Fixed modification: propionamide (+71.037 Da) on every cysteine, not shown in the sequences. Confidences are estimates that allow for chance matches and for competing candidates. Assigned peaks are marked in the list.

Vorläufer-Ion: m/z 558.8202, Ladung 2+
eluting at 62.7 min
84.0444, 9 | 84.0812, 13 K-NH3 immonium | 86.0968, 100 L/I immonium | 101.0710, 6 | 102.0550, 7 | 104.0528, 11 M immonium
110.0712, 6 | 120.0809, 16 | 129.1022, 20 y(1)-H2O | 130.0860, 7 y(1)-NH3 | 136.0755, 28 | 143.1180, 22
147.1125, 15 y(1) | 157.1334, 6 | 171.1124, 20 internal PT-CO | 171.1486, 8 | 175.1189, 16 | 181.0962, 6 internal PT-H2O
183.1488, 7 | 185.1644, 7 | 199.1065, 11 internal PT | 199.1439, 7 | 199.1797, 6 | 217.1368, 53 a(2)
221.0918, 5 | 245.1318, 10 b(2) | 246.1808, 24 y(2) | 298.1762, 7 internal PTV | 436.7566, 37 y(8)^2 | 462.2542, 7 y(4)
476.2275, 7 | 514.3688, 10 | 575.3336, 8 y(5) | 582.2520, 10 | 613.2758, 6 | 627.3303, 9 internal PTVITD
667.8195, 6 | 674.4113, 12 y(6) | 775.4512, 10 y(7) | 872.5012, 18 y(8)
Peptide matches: {"MLPTVITDVK": 0.99}
Modified residues: none
Chemical formula: C50H89N11O15S
Error: -0.2 ppm
Matched intensity: 67%
From protein: 2-aminomuconic semialdehyde dehydrogenase (ALDH8A1, Q0P5F9)
Organism: Bos taurus
Termini: one end was not made by the enzyme
Order taken from the database: M1-L2, T7-D8

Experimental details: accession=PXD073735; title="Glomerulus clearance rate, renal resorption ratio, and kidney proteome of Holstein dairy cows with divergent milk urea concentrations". The sample material stems from Bos taurus. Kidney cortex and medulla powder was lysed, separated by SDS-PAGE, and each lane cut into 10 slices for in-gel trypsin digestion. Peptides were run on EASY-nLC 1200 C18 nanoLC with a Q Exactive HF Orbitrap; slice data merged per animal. The sample: strain: German Holstein; material: kidney cortex and medulla; medium: total mixed ration, 15% crude protein. Digestion enzyme: trypsin. Which instrument? Q Exactive HF.